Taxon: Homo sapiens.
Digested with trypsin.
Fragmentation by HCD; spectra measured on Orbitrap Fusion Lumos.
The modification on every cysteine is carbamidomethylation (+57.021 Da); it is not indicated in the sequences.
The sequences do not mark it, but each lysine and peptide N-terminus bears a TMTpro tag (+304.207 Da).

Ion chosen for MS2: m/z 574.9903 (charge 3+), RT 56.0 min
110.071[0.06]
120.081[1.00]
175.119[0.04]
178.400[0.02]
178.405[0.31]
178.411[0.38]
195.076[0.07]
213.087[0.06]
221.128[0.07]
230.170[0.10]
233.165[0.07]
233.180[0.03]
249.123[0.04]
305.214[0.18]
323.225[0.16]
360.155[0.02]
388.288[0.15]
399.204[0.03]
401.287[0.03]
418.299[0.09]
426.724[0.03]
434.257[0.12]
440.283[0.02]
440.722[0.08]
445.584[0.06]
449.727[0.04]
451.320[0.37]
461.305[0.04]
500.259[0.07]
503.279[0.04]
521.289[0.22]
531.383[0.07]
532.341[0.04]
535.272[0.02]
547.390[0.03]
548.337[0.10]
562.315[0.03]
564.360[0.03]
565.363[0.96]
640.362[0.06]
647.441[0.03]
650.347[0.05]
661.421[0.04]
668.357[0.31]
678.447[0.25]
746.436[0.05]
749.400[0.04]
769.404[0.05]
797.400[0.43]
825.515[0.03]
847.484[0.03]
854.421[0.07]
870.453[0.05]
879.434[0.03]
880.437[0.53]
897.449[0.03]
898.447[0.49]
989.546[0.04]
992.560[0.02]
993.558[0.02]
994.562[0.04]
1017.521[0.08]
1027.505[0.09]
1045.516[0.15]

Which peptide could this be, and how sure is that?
{"ESFETFINK": "99%"}

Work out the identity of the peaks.
120.081 (immonium F), 221.128 (int. TF-CO), 249.123 (int. TF), 305.214 (tag ion), 434.257 (b1), 451.320 (y1), 503.279 (b2-H2O), 521.289 (b2), 548.337 (y2-NH3), 565.363 (y2), 640.362 (a3), 650.347 (b3-H2O), 661.421 (y3-NH3), 668.357 (b3), 678.447 (y3), 769.404 (a4), 797.400 (b4), 825.515 (y4), 870.453 (a5), 880.437 (b5-H2O), 898.447 (b5), 1017.521 (a6), 1027.505 (b6-H2O), 1045.516 (b6)

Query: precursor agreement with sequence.
By calculation the m/z is 574.9901, which means an error of +0.3 ppm.

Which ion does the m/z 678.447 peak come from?
m/z 678.447 is identified as y3, representing the last 3 residues (INK), charge 1+.

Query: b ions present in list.
b1, b2, b3, b4, b5 and b6.

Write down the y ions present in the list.
y1, y2, y3 and y4.